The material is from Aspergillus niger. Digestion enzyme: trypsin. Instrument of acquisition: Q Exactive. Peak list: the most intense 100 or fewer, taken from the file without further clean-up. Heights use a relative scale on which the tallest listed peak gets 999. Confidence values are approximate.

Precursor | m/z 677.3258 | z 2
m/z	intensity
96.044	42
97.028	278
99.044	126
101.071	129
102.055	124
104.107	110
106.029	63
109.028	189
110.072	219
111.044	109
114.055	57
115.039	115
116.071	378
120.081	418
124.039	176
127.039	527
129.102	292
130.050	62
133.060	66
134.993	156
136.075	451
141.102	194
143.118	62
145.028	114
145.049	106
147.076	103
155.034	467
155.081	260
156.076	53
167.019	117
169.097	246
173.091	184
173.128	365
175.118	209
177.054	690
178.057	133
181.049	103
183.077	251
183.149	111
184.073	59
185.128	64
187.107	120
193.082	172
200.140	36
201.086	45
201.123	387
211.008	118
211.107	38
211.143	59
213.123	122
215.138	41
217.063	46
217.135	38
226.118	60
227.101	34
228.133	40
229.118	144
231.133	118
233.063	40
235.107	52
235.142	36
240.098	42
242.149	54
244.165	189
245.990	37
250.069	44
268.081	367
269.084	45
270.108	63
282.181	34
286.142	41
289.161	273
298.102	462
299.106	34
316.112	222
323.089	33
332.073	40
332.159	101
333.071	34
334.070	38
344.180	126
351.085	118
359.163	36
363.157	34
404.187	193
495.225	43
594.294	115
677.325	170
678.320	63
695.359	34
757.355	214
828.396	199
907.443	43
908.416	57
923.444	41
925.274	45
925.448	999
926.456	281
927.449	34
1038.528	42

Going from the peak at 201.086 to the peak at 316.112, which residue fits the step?
The two peaks differ by 115.026; this matches aspartate (D), residue mass 115.027.

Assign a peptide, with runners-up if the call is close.
EADLPAYYQQR
Confidence: 99%

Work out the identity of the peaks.
Imm-Q 101.071
a1 102.055
Imm-Y 136.075
a2 173.091
y1 175.118
b2-H2O 183.077
b2 201.086
int LPA 282.181
b3-H2O 298.102
b3-H2O isotope 299.106
b3 316.112
int PAY 332.159
int PAYY 495.225
y4 594.294
prec^2 677.325
y5 757.355
y6 828.396
y7-NH3 908.416
y7 925.448
y7 isotope 926.456
y8 1038.528

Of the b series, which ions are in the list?
b2 and b3.

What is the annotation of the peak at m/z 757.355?
Identity of m/z 757.355: y5 - the last 5 residues (YYQQR), charge 1+.

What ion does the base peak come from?
It is y7 at m/z 925.448: the last 7 residues (PAYYQQR), charge 1+.